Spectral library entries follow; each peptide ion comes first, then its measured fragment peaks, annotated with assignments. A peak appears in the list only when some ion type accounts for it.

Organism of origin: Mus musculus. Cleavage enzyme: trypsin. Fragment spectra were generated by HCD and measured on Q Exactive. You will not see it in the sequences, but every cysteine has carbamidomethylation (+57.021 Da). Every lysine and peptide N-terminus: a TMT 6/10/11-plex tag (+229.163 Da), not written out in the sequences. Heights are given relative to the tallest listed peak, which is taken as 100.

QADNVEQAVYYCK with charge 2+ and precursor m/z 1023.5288
230.1705	100	whole tag
330.2333	18	a1
358.2288	38	b1
376.2760	38	y1
429.2656	11	b2
536.3068	21	y2
544.2927	47	b3
636.3200	3	y8-H2O^2+
658.3372	20	b4
699.3694	16	y3
862.4323	16	y4
886.4493	10	b6
961.5022	13	y5
1014.5023	4	b7
1085.5472	6	b8
1184.6057	5	b9
How sure: 99%

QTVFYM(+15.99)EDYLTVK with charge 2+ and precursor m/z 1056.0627
136.0760	14	imm. Y
230.1705	100	whole tag
330.2341	44	a1
358.2291	73	b1
376.2762	87	y1
431.2827	18	a2
441.2660	14	b2-H2O
459.2773	75	b2
475.3451	34	y2
530.3506	29	a3
540.3350	21	b3-H2O
558.3456	64	b3
576.3925	49	y3
677.4189	18	a4
689.4764	12	y4
705.4139	53	b4
840.4844	21	a5
852.5394	32	y5
868.4781	25	b5
951.5137	8	b6-CH4SO
967.5672	8	y6
1024.0615	27	prec-CH4SO^2+
1096.6084	5	y7
1179.6498	9	y8-CH4SO
1195.5850	16	b8-CH4SO
1342.7035	6	y9-CH4SO
1358.6489	6	b9-CH4SO
How sure: 99%

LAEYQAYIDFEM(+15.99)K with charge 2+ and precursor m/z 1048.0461
120.0812	4	imm. F
136.0758	11	imm. Y
230.1703	100	whole tag
315.2595	22	a1
343.2545	34	b1
376.2759	23	y1
386.2971	5	a2
414.2916	21	b2
459.3132	21	y2-CH4SO
515.3390	8	a3
543.3344	32	b3
588.3557	6	y3-CH4SO
678.4023	6	a4
706.3974	11	b4
735.4239	19	y4-CH4SO
806.4611	4	a5
834.4568	15	b5
850.4510	7	y5-CH4SO
905.4940	14	b6
963.5377	4	y6-CH4SO
1016.0471	7	prec-CH4SO^2+
1016.5482	14	prec-CH4SO^2+ iso1
1040.5636	3	a7
1068.5588	7	b7
1126.5969	4	y7-CH4SO
1197.6351	3	y8-CH4SO
1198.6338	3	y8-CH4SO iso1
1296.6693	6	b9
How sure: 99%